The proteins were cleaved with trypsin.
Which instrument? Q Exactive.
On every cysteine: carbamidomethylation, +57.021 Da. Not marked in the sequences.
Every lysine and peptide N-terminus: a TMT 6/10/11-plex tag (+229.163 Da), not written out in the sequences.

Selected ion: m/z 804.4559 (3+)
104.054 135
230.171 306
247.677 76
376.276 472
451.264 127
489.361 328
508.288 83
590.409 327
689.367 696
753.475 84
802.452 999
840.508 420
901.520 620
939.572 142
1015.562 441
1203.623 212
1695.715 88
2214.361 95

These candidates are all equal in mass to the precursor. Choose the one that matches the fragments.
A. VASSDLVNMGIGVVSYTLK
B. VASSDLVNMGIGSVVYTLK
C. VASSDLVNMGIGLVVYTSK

Answer A: VASSDLVNMGIGVVSYTLK. Compare the matched b and y ions: 11 for A, 9 for B and 6 for C.

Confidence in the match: 99%
Annotation: 104.054 is M immonium, 230.171 is tag ion, 376.276 is y1, 489.361 is y2, 590.409 is y3, 689.367 is b5, 753.475 is y4, 802.452 is b6, 840.508 is y5, 901.520 is b7, 939.572 is y6, 1015.562 is b8, 1203.623 is b10